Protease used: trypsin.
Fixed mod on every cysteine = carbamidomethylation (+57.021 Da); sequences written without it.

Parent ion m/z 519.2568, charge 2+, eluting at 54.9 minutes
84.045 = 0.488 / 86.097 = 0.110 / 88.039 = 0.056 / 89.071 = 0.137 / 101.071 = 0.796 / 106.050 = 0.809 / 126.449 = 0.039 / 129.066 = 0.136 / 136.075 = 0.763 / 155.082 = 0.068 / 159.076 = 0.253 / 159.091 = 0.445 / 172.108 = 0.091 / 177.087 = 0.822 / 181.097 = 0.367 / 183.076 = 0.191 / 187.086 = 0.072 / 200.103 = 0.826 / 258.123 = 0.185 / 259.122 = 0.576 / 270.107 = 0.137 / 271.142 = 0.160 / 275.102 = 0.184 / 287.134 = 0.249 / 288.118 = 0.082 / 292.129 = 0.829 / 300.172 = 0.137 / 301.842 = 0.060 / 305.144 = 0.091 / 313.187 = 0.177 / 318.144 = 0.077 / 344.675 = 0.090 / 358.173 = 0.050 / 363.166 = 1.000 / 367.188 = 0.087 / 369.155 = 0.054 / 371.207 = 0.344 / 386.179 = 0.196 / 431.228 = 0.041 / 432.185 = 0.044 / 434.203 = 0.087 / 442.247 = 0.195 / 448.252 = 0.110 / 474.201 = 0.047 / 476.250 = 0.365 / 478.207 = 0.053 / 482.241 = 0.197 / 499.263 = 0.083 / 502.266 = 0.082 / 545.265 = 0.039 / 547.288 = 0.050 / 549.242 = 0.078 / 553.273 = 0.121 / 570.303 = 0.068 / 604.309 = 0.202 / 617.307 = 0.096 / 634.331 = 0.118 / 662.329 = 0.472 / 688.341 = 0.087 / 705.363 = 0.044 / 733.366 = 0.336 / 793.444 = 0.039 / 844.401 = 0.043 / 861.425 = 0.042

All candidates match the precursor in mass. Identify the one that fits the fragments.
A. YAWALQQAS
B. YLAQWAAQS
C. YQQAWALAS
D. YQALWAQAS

Chosen: D (YQALWAQAS).

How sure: near certain, 99%
Ion assignments: [(84.045, "imm Q-NH3"), (86.097, "imm L/I"), (88.039, "y1-H2O"), (101.071, "imm Q"), (106.050, "y1"), (136.075, "imm Y"), (159.076, "y2-H2O"), (159.091, "imm W"), (172.108, "internal-QA-CO"), (177.087, "y2"), (200.103, "internal-QA"), (258.123, "internal-WA"), (271.142, "internal-AQA"), (275.102, "b2-NH3"), (287.134, "y3-H2O"), (288.118, "y3-NH3"), (292.129, "b2"), (300.172, "internal-LW"), (305.144, "y3"), (313.187, "internal-QAL"), (358.173, "y4-H2O"), (363.166, "b3"), (371.207, "internal-ALW"), (442.247, "internal-ALWA"), (448.252, "a4"), (476.250, "b4"), (499.263, "internal-QALW"), (634.331, "a5"), (662.329, "b5"), (733.366, "b6"), (844.401, "b7-NH3"), (861.425, "b7")]